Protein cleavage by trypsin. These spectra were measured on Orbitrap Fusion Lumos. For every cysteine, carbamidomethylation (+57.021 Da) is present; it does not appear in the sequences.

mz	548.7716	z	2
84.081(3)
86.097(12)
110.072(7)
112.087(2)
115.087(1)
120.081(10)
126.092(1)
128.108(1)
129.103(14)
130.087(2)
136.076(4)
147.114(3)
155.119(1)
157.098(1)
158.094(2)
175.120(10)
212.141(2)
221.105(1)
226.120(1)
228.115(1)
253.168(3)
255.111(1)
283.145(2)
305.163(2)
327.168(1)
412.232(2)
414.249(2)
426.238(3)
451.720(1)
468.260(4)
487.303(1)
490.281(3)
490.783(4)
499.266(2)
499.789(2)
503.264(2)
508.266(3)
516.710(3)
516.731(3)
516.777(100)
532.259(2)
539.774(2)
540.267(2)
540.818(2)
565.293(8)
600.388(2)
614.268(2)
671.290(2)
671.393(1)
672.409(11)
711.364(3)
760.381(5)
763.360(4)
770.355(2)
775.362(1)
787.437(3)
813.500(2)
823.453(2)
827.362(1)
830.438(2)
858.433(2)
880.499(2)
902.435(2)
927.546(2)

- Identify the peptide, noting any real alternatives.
  #1 LRM(+15.99)DGWFR 0.99

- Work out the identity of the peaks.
  516.777 (precursor-CH4SO^2+); 86.097 (immonium L/I); 120.081 (immonium F); 175.120 (y1); 565.293 (y4); 763.360 (y6-CH4SO); 468.260 (b4-CH4SO); 508.266 (y3); 253.168 (b2-NH3); 711.364 (b6-CH4SO); 158.094 (y1-NH3); 858.433 (b7-CH4SO); 540.267 (precursor-NH3^2+); 305.163 (y2-NH3); 532.259 (b4); 539.774 (precursor-H2O^2+); 112.087 (immonium R-NH3); 827.362 (y6); 775.362 (b6)
Likely also present: GVTM(+15.99)HEVIGGFSHQK, 3+, precursor 548.27. Ions: 147.114 (y1); 157.098 (b2); 412.232 (y3); 499.266 (y4); 671.290 (b6); 760.381 (y7); 770.355 (b7)